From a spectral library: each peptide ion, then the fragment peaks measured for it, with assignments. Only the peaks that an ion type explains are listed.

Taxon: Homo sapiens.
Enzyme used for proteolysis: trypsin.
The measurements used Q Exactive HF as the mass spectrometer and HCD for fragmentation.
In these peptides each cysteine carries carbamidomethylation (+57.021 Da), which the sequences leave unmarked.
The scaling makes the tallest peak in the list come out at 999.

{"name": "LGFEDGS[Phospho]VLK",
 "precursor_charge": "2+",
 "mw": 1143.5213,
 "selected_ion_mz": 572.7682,
 "peaks": [[120.0811, 999, "Imm-F"], [129.1025, 632, "y1-18"], [130.0863, 83, "y1-17"], [143.1180, 136, "a2"], [147.1129, 127, "y1"], [171.1127, 153, "b2"], [438.7266, 70, "y8-98(2+)"], [485.3080, 165, "y5-98"], [487.7174, 63, "y8(2+)"], [600.3347, 165, "y6-98"], [698.3108, 101, "y6"], [729.3776, 159, "y7-98"], [787.3603, 64, "b8-98"], [809.3440, 63, "y7-18"], [827.3528, 84, "y7"], [876.4446, 159, "y8-98"], [933.4685, 281, "y9-98"], [974.4252, 79, "y8"], [1031.4453, 152, "y9"]]}
Confidence: 0.99

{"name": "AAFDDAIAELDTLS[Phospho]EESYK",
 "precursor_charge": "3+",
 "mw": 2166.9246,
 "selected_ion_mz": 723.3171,
 "peaks": [[115.0871, 539, "a2"], [120.0812, 999, "Imm-F"], [129.1027, 143, "y1-18"], [130.0866, 122, "y1-17"], [136.0760, 149, "Imm-Y"], [143.0818, 573, "b2"], [147.1131, 320, "y1"], [173.0923, 104, "int AE-28"], [187.1443, 179, "int TL-28"], [201.0873, 550, "int AE"], [215.1393, 160, "int TL"], [229.1187, 239, "int LD"], [263.1029, 174, "int FD"], [290.1501, 122, "b3"], [300.1558, 186, "int DAI"], [302.0986, 351, "int DDA"], [310.1763, 304, "y2"], [314.1714, 171, "int IAE"], [371.1926, 112, "int DAIA"], [378.1294, 218, "int FDD"], [397.2086, 546, "y3"], [405.1775, 170, "b4"], [415.1827, 167, "int DDAI"], [429.1984, 176, "int AELD"], [449.1669, 346, "int AFDD"], [469.7273, 169, "y8-98(2+)"], [502.1946, 191, "b5-18"], [518.7162, 150, "y8(2+)"], [520.2047, 281, "b5"], [526.2513, 289, "y4"], [573.2322, 110, "b6-18"], [591.2420, 535, "b6"], [655.2944, 203, "y5"], [676.3298, 159, "a7"], [704.3260, 559, "b7"], [775.3632, 341, "b8"], [822.2929, 823, "y6"], [837.4000, 801, "y7-98"], [904.4065, 441, "b9"], [938.4478, 767, "y8-98"], [1036.4210, 261, "y8"], [1053.4751, 938, "y9-98"], [1133.4424, 201, "y9-18"], [1151.4524, 533, "y9"], [1166.5585, 345, "y10-98"], [1264.5371, 185, "y10"], [1366.6370, 245, "y12-98"]]}
Confidence: 0.99